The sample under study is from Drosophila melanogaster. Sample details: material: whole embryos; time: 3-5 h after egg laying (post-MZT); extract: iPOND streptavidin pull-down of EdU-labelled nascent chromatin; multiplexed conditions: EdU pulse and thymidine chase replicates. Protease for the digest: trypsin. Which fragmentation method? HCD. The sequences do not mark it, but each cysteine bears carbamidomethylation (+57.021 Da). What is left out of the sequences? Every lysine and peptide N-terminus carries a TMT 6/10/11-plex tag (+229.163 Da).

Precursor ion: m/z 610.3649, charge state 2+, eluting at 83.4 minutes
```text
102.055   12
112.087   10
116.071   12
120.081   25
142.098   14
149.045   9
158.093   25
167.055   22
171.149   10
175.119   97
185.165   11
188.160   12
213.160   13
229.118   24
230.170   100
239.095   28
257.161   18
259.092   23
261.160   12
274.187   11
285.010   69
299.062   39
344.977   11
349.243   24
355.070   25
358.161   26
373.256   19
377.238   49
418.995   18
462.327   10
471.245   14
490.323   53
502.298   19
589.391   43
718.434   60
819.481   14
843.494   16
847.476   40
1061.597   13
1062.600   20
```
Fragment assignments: y1 at 175.119; y2 at 274.187; y3 at 373.256; y4 at 502.298; y7 at 843.494; b1 at 377.238; b2 at 490.323; b3 at 589.391; b4 at 718.434; b5 at 847.476; y1-NH3 at 158.093; y2-NH3 at 257.161; a1 at 349.243; a2 at 462.327; a5 at 819.481; int LV-CO at 185.165; int LV at 213.160; int VE at 229.118; int EE at 259.092; int VEE at 358.161; int LVEE at 471.245; imm(E) at 102.055; imm(R-NH3) at 112.087; imm(F) at 120.081; whole tag at 230.170
Top hit: FLVEEVVR (confident)
Modified residues: only the fixed ones | Monoisotopic mass: 1218.7175 Da | Precursor error: -1.9 ppm | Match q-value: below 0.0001 | Measured neutral mass: 1218.715 Da